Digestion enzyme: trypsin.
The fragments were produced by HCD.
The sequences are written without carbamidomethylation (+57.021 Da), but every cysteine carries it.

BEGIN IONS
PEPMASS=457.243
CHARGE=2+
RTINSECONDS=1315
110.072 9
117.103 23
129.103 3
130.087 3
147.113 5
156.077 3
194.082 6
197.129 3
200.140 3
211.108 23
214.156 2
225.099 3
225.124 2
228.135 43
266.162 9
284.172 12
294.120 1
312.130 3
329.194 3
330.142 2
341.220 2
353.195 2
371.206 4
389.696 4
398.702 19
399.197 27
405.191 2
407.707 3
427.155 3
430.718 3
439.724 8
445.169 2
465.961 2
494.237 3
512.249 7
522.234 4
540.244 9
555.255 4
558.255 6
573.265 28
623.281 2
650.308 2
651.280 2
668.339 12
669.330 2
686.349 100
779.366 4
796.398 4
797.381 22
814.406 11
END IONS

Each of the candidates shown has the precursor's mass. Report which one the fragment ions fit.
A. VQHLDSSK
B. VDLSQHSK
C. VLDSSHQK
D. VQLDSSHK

Answer: D

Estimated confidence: 99%
Ion assignments: H immonium 110.072, y1-H2O 129.103, y1-NH3 130.087, y1 147.113, a2 200.140, b2-NH3 211.108, SH internal 225.099, b2 228.135, y2-H2O 266.162, y2 284.172, SSH-H2O internal 294.120, SSH internal 312.130, b3 341.220, y3-H2O 353.195, y3 371.206, y7-H2O^2 398.702, y7-NH3^2 399.197, y7^2 407.707, DSSH internal 427.155, y5-H2O 555.255, y5 573.265, y6-H2O 668.339, y6 686.349, y7-H2O 796.398, y7-NH3 797.381, y7 814.406